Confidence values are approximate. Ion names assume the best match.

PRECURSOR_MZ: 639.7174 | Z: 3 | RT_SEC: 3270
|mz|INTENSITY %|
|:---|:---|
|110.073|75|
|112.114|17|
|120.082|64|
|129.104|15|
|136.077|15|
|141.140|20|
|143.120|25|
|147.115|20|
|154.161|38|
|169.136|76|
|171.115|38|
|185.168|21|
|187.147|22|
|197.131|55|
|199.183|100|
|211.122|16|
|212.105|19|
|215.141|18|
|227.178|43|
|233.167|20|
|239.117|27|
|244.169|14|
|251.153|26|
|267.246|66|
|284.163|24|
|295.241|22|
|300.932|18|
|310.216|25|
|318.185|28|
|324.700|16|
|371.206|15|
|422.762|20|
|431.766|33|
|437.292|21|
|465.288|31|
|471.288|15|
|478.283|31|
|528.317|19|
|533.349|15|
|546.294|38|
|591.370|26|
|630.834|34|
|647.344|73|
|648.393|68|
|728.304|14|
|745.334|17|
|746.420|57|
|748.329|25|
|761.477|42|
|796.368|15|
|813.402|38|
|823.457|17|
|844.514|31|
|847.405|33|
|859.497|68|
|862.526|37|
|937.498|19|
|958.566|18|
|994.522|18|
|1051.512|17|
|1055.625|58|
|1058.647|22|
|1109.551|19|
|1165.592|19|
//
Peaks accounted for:
147.115,y1 +K
546.294,y5
647.344,y6 +T
746.420,y7 +V
859.497,y8 +L
958.566,y9 +V
1055.625,y10 +P
528.317,y10 2+
251.153,b2 +HL
478.283,b4 +VQ
591.370,b5 +L
648.393,b6 +G
324.700,b6 2+
761.477,b7 +I
862.526,b8 +T
431.766,b8 2+
1058.647,b10 +PV
129.104,y1-H2O
844.514,b8-H2O
422.762,b8-H2O 2+
471.288,b9-H2O 2+
310.216,int. PVL
110.073,immonium H
Best candidate: HLVQLGITPVLVTGDNIK
Confidence: 99%
Theoretical neutral mass: 1916.1095 Da
Mass error: +10.9 ppm
Share of listed intensity explained: 41%
Order not fixed by the main ion series: H1-L2, V3-Q4, G14-I17

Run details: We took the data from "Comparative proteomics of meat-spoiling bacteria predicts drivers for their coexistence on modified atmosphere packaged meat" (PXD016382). Sample conditions: material: bacterial cells; medium: meat simulation medium; time: exponential growth phase. Enzyme used for proteolysis: trypsin. The instrument was Q Exactive HF-X, and the fragmentation method was HCD.